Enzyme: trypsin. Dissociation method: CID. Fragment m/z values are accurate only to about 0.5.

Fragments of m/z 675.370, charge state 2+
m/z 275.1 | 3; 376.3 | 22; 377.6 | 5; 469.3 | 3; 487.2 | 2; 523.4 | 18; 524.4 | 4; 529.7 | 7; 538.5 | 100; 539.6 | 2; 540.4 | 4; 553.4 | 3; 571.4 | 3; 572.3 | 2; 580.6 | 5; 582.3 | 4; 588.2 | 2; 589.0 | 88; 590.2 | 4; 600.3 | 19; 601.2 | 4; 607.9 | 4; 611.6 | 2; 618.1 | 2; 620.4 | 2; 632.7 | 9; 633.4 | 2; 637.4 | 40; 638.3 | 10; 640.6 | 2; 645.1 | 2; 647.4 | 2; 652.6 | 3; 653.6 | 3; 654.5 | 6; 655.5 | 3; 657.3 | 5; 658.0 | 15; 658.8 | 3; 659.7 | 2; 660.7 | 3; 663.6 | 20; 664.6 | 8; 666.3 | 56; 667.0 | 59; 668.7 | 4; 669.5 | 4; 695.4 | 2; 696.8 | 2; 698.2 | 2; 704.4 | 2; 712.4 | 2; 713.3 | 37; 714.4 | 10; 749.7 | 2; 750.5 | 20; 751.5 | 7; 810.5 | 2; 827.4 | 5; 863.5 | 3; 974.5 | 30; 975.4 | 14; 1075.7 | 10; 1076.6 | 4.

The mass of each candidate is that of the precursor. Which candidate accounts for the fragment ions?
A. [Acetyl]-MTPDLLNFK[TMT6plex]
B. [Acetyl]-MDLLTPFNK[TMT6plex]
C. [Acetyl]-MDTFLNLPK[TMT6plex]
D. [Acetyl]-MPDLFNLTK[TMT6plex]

A - [Acetyl]-MTPDLLNFK[TMT6plex]. Compare the matched b and y ions: 14 for A, 5 for B, 3 for C and 6 for D.

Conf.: 99%
What each peak is: 538.5 y7++ | 589.0 y8++ | 666.3 parent-H2O++ | 637.4 y3+ | 713.3 b6+ | 974.5 b8+ | 376.3 y1+ | 750.5 y4+ | 600.3 b5+ | 523.4 y2+ | 975.4 b8+ 13C | 638.3 y3+ 13C | 714.4 b6+ 13C | 1075.7 y7+ | 751.5 y4+ 13C | 827.4 b7+ | 1076.6 y7+ 13C | 601.2 b5+ 13C | 524.4 y2+ 13C | 582.3 b5-H2O+ | 863.5 y5+ | 275.1 b2+ | 469.3 b4-H2O+ | 810.5 b7-NH3+ | 620.4 y3-NH3+ | 487.2 b4+ | 695.4 b6-H2O+